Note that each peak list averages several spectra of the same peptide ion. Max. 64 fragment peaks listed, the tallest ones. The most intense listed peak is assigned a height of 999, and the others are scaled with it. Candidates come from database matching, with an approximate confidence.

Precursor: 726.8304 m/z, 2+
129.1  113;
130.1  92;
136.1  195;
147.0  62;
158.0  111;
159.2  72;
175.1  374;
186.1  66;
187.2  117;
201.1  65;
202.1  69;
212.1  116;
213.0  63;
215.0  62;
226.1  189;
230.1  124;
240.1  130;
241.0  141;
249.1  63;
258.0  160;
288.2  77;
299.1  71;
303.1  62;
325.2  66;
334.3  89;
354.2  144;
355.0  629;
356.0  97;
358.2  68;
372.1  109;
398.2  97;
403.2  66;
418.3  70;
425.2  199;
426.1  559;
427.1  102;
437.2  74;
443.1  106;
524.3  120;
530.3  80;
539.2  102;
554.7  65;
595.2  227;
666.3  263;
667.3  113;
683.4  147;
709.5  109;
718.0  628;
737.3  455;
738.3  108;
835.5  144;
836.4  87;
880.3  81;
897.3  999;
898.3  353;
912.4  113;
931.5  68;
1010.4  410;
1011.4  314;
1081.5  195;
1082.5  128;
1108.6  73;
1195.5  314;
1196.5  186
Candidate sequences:
  QENALC[Carbamidomethyl]AAASFDR, 0.99
Chemical formula: C59H93N19O22S; Matched intensity: 75%; Bond coverage: 10 of 12; Order not shown by the fragments: Q1-E2, F11-D12
Assigned peaks: y1-NH3 (158.0), y1 (175.1), a2 (230.1), b2-H2O (240.1), b2-NH3 (241.0), b2 (258.0), b3-H2O (354.2), b3-NH3 (355.0), b3-NH3 isotope (356.0), b3 (372.1), b4-H2O (425.2), b4-NH3 (426.1), b4-NH3 isotope (427.1), y3 (437.2), b4 (443.1), y4 (524.3), b5-NH3 (539.2), y5 (595.2), y6 (666.3), y6 isotope (667.3), precursor-H2O++ (718.0), y7 (737.3), y7 isotope (738.3), y8-NH3 (880.3), y8 (897.3), y8 isotope (898.3), b9-NH3 (912.4), y9 (1010.4), y9 isotope (1011.4), y10 (1081.5), y10 isotope (1082.5), y11 (1195.5), y11 isotope (1196.5)

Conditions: The specimen is from Zea mays. How were the ions fragmented? By HCD. Expect fragment mass errors of up to 0.5 m/z.